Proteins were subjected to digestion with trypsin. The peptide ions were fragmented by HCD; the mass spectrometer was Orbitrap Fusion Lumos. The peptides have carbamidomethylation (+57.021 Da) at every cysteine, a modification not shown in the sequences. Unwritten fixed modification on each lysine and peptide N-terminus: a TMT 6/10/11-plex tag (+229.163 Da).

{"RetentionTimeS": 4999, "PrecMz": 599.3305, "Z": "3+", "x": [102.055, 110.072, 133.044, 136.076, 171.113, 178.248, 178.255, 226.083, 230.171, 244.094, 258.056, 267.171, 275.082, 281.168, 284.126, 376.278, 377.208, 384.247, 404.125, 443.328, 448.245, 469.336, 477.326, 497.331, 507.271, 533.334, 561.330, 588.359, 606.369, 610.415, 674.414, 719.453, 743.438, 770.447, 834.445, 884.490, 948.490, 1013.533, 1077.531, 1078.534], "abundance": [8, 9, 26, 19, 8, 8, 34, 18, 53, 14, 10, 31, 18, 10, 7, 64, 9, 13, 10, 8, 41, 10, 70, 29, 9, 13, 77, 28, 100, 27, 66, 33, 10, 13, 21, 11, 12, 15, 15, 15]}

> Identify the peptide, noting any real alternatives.
M[Oxidation]AILCNEIETK (99%)

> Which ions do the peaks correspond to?
606.37 y3, 561.33 b3, 477.33 y2, 674.41 b4, 376.28 y1, 230.17 intact tag, 448.25 b2, 719.45 y4, 497.33 b3-CH4SO, 588.36 y3-H2O, 610.42 b4-CH4SO, 133.04 Imm-C(cam), 834.45 b5, 226.08 int. NE-H2O, 275.08 int. CN, 1078.53 b7 iso1, 1013.53 b7-CH4SO, 1077.53 b7, 244.09 int. NE, 533.33 a3, 770.45 b5-CH4SO, 384.25 b2-CH4SO, 948.49 b6, 884.49 b6-CH4SO, 404.13 int. CNE, 377.21 b1, 102.06 Imm-E

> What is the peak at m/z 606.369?
That's y3 at m/z 606.369, in other words the last 3 residues (ETK), charge 1+.

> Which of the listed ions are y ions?
y1, y2, y3 and y4.

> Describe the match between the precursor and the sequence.
theoretical_mz=599.3281; error=+4.0 ppm.